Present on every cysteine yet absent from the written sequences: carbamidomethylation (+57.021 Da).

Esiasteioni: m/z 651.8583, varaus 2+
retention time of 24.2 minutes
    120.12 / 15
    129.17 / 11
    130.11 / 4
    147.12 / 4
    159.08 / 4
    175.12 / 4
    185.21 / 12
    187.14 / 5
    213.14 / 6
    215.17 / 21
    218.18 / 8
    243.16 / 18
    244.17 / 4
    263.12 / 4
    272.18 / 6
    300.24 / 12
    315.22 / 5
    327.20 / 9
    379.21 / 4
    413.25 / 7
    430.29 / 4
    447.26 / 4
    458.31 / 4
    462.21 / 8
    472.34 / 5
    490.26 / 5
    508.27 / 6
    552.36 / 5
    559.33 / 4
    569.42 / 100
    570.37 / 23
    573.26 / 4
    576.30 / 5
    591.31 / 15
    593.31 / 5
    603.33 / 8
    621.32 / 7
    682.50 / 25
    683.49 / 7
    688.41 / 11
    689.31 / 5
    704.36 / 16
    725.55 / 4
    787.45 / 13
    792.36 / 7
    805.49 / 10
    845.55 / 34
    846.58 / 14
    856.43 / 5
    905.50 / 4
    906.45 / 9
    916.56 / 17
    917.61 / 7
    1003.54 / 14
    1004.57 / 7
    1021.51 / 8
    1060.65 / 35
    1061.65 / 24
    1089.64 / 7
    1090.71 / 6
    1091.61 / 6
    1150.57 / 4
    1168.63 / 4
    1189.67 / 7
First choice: IEGSAYIPPLSR - very strong, 99%
Modified residues: none; Formula: C59H95N15O18; Share of listed intensity explained: 60%; Cleavages seen: 9 of 11; From protein: Acetyltransferase (Nmar_0245, A9A313); Location: 54-65; Organism: Nitrosopumilus maritimus; Measured neutral mass: 1301.702 Da; Residues whose order the peaks leave open: P9-S11
Peak identities:
m/z 175.12: y1
m/z 472.34: y4
m/z 569.42: y5
m/z 682.50: y6
m/z 845.55: y7
m/z 916.56: y8
m/z 1003.54: y9
m/z 1060.65: y10
m/z 1189.67: y11
m/z 243.16: b2
m/z 300.24: b3
m/z 458.31: b5
m/z 621.32: b6
m/z 552.36: y5-NH3
m/z 603.33: b6-H2O
m/z 215.17: a2
m/z 272.18: a3
m/z 430.29: a5
m/z 593.31: a6
m/z 570.37: y5+i
m/z 683.49: y6+i
m/z 846.58: y7+i
m/z 917.61: y8+i
m/z 1004.57: y9+i
m/z 1061.65: y10+i

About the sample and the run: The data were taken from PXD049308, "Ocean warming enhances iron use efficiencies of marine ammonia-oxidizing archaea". Sample source (organism): Nitrosopumilus maritimus SCM1. Digestion: trypsin. Mass spectrometer used: Orbitrap Fusion. Fragment masses are of low resolution, good to about 0.5 m/z.